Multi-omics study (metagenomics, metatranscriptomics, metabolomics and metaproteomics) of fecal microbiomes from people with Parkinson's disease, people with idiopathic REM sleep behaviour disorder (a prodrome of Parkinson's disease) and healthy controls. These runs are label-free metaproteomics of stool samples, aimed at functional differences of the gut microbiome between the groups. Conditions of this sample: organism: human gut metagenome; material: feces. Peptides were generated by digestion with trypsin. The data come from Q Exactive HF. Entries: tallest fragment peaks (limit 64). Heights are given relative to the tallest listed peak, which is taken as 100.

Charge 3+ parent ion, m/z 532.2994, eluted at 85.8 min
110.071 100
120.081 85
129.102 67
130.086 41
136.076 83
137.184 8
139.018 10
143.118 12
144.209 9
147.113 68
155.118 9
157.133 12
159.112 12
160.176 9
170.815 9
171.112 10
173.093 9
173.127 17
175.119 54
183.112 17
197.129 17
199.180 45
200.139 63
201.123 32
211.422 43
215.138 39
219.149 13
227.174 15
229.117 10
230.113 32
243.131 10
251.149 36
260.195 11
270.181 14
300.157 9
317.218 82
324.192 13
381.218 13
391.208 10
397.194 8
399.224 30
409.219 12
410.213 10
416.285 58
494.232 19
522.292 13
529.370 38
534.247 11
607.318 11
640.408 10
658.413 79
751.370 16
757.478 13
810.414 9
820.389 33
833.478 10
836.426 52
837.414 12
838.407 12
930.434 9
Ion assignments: y1+ = 147.113, y2+ = 260.195, y3+ = 317.218, y3++ = 159.112, y4+ = 416.285, y5+ = 529.370, y6+ = 658.413, y7+ = 757.478, b4+ = 409.219, b7+ = 751.370, b8+ = 838.407, y1-H2O+ = 129.102, y1-NH3+ = 130.086, y6-H2O+ = 640.408, b4-H2O+ = 391.208, b8-H2O+ = 820.389, a8+ = 810.414, IVG internal = 270.181, EIVG internal = 399.224, imm H = 110.071
ID: GTLHLNDSVEIVGIK
Probability: 0.99
PTMs: none | Precursor mass error: +2.3 ppm | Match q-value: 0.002 | Measured neutral mass: 1593.876 Da | Order not shown by the fragments: G1-H4, L5-D7